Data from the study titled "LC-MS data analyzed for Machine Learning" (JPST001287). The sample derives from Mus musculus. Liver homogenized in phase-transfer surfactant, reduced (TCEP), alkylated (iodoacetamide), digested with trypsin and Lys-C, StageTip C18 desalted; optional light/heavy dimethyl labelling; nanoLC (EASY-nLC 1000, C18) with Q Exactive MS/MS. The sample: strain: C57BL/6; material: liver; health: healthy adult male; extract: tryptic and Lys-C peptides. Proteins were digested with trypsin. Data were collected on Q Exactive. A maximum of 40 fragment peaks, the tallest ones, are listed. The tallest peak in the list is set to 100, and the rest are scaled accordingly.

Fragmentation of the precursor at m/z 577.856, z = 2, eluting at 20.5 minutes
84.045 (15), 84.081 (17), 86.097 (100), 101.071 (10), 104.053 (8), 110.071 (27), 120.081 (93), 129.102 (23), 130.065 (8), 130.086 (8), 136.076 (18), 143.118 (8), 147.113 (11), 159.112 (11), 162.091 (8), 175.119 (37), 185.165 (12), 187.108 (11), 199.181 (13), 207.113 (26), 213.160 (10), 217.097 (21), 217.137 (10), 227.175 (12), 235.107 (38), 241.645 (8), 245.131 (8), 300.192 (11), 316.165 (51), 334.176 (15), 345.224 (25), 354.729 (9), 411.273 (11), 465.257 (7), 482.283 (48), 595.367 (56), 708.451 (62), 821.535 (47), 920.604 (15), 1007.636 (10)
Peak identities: y1+ 175.119 | y3+ 345.224 | y4+ 482.283 | y5+ 595.367 | y6+ 708.451 | y6++ 354.729 | y7+ 821.535 | y7++ 411.273 | y8+ 920.604 | y9+ 1007.636 | b2+ 235.107 | b3+ 334.176 | y4-NH3+ 465.257 | b2-H2O+ 217.097 | b3-H2O+ 316.165 | a2+ 207.113 | internal SV-CO 159.112 | internal VL-CO 185.165 | internal SV 187.108 | internal LL-CO 199.181 | internal VL 213.160 | internal LL 227.175 | internal SVL 300.192 | L/I immonium 86.097 | H immonium 110.071 | F immonium 120.081
First choice: FSVLLLHGIR 0.99
Mods: none | Share of listed intensity explained: 83% | Bonds covered: 8 of 9 | From protein: Putative protein-lysine deacylase ABHD14B (Abhd14b, Q8VCR7) | Species: Mus musculus | Precursor neutral mass: 1153.697 Da | Order not fixed by the main ion series: G8-I9